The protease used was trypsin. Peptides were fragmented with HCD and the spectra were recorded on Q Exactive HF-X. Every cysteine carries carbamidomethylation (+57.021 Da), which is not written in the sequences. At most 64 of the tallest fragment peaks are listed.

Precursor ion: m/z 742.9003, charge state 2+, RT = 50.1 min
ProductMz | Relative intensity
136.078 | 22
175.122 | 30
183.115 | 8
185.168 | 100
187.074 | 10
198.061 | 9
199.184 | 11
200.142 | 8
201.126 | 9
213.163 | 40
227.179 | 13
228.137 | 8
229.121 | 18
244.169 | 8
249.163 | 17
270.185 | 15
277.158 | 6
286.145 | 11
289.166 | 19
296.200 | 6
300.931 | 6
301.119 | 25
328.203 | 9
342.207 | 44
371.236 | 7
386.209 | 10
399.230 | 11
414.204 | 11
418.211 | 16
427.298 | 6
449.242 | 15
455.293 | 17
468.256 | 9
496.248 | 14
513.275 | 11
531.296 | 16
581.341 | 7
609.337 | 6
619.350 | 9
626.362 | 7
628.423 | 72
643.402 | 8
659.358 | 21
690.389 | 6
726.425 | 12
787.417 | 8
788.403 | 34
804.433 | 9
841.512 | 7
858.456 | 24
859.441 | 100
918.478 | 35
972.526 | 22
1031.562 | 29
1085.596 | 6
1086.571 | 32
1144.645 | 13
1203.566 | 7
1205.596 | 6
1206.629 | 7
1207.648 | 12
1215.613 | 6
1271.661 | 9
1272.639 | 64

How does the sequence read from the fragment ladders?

Precursor: m/z 742.9003; charge: 2+; neutral mass: 1483.786 Da.

y series, C-terminal residue first, counted from water plus a proton (19.018):
y1 175.122: +156.104 = R
y2 289.166: +114.044 = N
y3 418.211: +129.045 = E
y4 531.296: +113.085 = L/I
y5 659.358: +128.062 = Q
y6 788.403: +129.045 = possibly E
y7 859.441: +71.038 = A
y8 972.526: +113.085 = L/I
y9 1086.571: +114.045 = N
y10 1215.613: +129.042 = E
y11 1272.639: +57.026 = G
The whole peptide (MH+) lies 212.15 above the last y ion, matching a mass that would fit L/I + V

The b series goes from the N-terminus, and its starting value is a proton (1.007):
b2 213.163: +212.156 = a mass that would fit L/I + V
b3 270.185: +57.022 = G
b4 399.230: +129.045 = E
b5 513.275: +114.045 = N
b6 626.362: +113.087 = L/I

These steps get as far as {212.156}GENLA{129.045}QLENR, leaving the gaps open. I and L are not distinguished.

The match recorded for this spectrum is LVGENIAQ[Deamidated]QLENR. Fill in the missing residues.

- LV: calculated 212.152, observed 212.156
- Q[Deamidated]: calculated 129.043, observed 129.045
Total: 1483.763 Da calculated, 1483.786 Da from the precursor.

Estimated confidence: 0.95
Peak identities:
- y1+, 175.122
- a2+, 185.168
- internal-GE, 187.074
- internal-NI-CO, 200.142
- b2+, 213.163
- internal-NI, 228.137
- b3+, 270.185
- internal-VGE, 286.145
- y2+, 289.166
- internal-GEN, 301.119
- a4+, 371.236
- b4+, 399.230
- internal-GENI, 414.204
- y3+, 418.211
- b5-NH3+, 496.248
- b5+, 513.275
- y4+, 531.296
- b6-NH3+, 609.337
- b6+, 626.362
- y5+, 659.358
- y6+, 788.403
- y7+, 859.441
- y8+, 972.526
- y9+, 1086.571
- y10+, 1215.613
- y11+, 1272.639